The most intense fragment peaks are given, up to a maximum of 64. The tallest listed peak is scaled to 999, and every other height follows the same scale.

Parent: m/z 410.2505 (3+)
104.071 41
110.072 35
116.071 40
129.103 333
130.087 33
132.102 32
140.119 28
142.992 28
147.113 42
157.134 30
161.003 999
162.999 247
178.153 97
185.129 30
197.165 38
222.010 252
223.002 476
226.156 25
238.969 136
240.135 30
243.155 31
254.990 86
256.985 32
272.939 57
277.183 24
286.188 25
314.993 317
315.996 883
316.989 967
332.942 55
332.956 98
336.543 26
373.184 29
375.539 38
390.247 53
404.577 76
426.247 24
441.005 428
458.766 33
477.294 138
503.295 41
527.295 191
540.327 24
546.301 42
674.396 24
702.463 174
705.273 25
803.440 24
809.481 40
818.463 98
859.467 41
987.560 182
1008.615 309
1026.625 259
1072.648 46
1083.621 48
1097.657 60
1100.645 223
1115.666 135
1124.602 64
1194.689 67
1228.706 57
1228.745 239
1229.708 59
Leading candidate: KLALEKERNK
Certainty: 90%
Elemental formula: C53H97N17O16
Explained intensity: 15%
Source protein: Antiviral innate immune response receptor RIG-I (RIGI, O95786)
Position in protein: 172-181
Residues the ladder does not order: E7-N9
Fragment annotation:
y1 147.113
y4 546.301
y5 674.396
y6 803.440
y7^2+ 458.766
y8 987.560
y9 1100.645
y1-H2O 129.103
y1-NH3 130.087
y9-NH3 1083.621
p-NH3^3+ 404.577
p 1228.745

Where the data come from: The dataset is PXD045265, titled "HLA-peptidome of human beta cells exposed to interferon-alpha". The sample under study is from Homo sapiens. HLA-I immunoprecipitation with W6/32 antibody, peptides eluted in 10% acetic acid, fractionated by RP-HPLC (odd/even pools), analysed on Ultimate 3000 RSLCnano with Fusion Lumos, C18 column, DDA, label-free. Sample conditions: strain: ECN90 beta-cell line; material: pancreatic beta cells; treatment: interferon-alpha; fraction: odd HPLC fractions pool. Digestion enzyme: none used.